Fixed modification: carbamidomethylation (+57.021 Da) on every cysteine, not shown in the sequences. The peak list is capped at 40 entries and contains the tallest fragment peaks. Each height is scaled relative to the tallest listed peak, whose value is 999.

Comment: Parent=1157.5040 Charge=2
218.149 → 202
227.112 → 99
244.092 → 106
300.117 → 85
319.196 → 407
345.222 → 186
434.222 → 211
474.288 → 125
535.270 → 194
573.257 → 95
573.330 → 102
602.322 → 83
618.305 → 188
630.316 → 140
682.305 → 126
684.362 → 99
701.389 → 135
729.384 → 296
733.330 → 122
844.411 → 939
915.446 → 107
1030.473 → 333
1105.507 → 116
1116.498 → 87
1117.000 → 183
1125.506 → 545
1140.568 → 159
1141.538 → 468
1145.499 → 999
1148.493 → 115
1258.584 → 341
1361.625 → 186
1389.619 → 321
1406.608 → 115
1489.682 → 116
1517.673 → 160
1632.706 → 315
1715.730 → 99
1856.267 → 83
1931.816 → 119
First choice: SREGTVVDADDLMQDM[Oxidation]TDTAK [secure, 99%]
Mods: oxidation on M16; Monoisotopic mass: 2313.0101 Da; Residues whose order the peaks leave open: S1-V6, A20-K21
Explained peaks: 218.149 y2 | 227.112 b2-17 | 244.092 int(QD) | 319.196 y3 | 434.222 y4 | 535.270 y5 | 573.257 b11^2 | 602.322 a6 | 618.305 y6-64 | 630.316 b6 | 682.305 y6 | 701.389 a7 | 729.384 b7 | 733.330 y7-64 | 844.411 b8 | 915.446 b9 | 1030.473 b10 | 1105.507 y10-64 | 1125.506 prec-64^2 | 1145.499 b11 | 1148.493 prec-18^2 | 1258.584 b12 | 1361.625 a13 | 1389.619 b13 | 1406.608 y13-64 | 1489.682 a14 | 1517.673 b14 | 1632.706 b15 | 1931.816 b18-64

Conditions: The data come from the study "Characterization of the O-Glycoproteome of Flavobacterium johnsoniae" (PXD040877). Organism: Flavobacterium johnsoniae UW101. The study characterises the O-glycoproteome of the gliding Bacteroidota bacterium Flavobacterium johnsoniae, identifying glycosylation sites and the major glycan structure. Cells were fractionated into membrane (cell envelope), soluble and culture fluid fractions. Each fraction was separated by SDS-PAGE into 12 bands and analysed. Sample details: strain: UW101; material: soluble fraction; extract: SDS-PAGE gel bands, trypsin digest. Digestion: trypsin. Instrument | Orbitrap Fusion Lumos.